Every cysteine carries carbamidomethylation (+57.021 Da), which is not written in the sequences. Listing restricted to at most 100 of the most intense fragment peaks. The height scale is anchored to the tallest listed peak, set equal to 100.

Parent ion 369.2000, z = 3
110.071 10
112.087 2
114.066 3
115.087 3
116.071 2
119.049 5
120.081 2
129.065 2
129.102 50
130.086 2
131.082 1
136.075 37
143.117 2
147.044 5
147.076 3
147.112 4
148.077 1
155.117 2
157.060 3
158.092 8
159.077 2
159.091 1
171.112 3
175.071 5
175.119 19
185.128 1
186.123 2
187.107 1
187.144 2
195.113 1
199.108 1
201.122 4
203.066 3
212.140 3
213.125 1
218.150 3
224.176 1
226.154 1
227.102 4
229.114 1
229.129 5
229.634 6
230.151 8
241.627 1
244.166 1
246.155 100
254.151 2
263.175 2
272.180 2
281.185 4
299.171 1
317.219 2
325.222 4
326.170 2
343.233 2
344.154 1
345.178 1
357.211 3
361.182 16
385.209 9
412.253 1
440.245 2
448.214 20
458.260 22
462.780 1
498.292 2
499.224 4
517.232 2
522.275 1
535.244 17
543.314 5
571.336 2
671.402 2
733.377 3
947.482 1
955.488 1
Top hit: TKLDISSDAR
Certainty: near certain
PTMs: none; Precursor mass error: +0.6 ppm; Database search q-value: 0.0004; Source protein: non-chaperonin molecular chaperone ATPase (DASC09_016830, A0AAV5QHV0); Location: 249-258; Measured neutral mass: 1104.578 Da; Order taken from the database: T1-K2
Peak labels:
| m/z | ion |
|---|---|
| 175.12 | y1 |
| 246.16 | y2 |
| 361.18 | y3 |
| 448.21 | y4 |
| 535.24 | y5 |
| 230.15 | b2 |
| 343.23 | b3 |
| 458.26 | b4 |
| 229.63 | b4(2+) |
| 158.09 | y1-NH3 |
| 229.13 | y2-NH3 |
| 344.15 | y3-NH3 |
| 517.23 | y5-H2O |
| 212.14 | b2-H2O |
| 213.13 | b2-NH3 |
| 325.22 | b3-H2O |
| 440.25 | b4-H2O |
| 147.08 | int(SS-CO) |
| 157.06 | int(SS-H2O) |
| 175.07 | int(SS) |
| 201.12 | int(IS) |
| 203.07 | int(SD) |
| 357.21 | int(KLD) |
| 112.09 | imm. R-NH3 |

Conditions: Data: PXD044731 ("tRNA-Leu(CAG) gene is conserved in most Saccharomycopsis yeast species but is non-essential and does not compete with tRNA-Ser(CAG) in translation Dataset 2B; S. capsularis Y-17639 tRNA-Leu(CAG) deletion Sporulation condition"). The sample was sourced from Saccharomycopsis capsularis. Experimental condition: strain: NRRL Y-17639; genotype: tRNA-Leu(CAG) deletion; material: cells; treatment: sporulation condition; medium: YM agar; time: 24 days at 25 °C. enzyme=trypsin. Instrument for these spectra: Q Exactive. Where isotope peaks gave a fragment's charge, it was converted to its singly charged m/z.